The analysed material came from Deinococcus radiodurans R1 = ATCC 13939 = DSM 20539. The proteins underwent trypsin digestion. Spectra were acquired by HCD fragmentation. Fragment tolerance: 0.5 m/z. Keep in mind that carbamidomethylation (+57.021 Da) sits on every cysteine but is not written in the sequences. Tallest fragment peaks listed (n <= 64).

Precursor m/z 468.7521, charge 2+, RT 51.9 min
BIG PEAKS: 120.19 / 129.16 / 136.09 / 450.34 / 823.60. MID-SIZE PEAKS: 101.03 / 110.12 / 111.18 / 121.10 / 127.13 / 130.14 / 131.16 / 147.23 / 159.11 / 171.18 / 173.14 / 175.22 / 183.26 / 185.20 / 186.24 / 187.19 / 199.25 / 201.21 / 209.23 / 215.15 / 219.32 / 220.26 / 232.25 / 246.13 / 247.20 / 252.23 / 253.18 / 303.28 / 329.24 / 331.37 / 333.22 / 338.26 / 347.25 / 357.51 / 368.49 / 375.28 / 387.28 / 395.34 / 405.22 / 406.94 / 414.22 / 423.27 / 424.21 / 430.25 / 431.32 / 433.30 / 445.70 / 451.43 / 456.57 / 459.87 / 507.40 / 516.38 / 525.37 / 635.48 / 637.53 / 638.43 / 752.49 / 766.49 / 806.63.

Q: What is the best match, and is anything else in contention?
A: IGQMGFGVK, probability 99%

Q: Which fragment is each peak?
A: 823.60 is y8; 129.16 is y1-H2O; 450.34 is y4; 120.19 is imm(F); 766.49 is y7; 638.43 is y6; 147.23 is y1; 171.18 is b2; 430.25 is b4; 507.40 is y5; 433.30 is y4-NH3; 451.43 is y4 iso1; 303.28 is y3; 459.87 is precursor-H2O^2+; 246.13 is y2